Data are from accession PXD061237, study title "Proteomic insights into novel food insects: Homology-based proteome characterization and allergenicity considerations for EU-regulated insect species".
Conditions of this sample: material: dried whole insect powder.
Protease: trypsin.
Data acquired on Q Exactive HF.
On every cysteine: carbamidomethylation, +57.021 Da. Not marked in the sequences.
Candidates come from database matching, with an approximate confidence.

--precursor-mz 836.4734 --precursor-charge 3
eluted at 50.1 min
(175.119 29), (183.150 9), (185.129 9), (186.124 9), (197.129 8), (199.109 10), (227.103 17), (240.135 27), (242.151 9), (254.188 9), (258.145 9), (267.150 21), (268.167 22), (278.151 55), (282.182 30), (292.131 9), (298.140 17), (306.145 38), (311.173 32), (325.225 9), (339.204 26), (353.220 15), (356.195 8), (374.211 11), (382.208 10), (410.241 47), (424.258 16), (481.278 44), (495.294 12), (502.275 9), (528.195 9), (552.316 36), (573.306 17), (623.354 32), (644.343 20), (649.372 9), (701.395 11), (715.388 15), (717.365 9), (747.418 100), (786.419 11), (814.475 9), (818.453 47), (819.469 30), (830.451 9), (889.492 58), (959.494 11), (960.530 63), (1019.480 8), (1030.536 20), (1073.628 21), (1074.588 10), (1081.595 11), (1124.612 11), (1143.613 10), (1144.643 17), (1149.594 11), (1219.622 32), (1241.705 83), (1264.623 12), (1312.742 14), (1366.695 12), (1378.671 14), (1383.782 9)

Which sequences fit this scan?
1) AAPAVAAAPAIGYAAPAIAAAPALGYAR | 0.99

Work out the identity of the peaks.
{"y1+": 175.12, "int. AI": 185.13, "b3+": 240.14, "int. AVA": 242.15, "int. PAV": 268.17, "int. PAI": 282.18, "int. GYA": 292.13, "int. YAA": 306.15, "b4+": 311.17, "int. APAV": 339.20, "int. APAI": 353.22, "y7++": 374.21, "b5+": 410.24, "int. PAIAA": 424.26, "b6+": 481.28, "int. PAIAAA": 495.29, "b7+": 552.32, "int. PAIGYA": 573.31, "b8+": 623.35, "y7+": 747.42, "y8+": 818.45, "y9+": 889.49, "y10+": 960.53, "b13+": 1124.61, "y12+": 1144.64, "y13+": 1241.71, "y14+": 1312.74, "y15+": 1383.78}

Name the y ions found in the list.
y1, y7, y8, y9, y10, y12, y13, y14 and y15.

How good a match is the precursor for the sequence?
The mass error is +11.5 ppm, as the calculated m/z is 836.4638.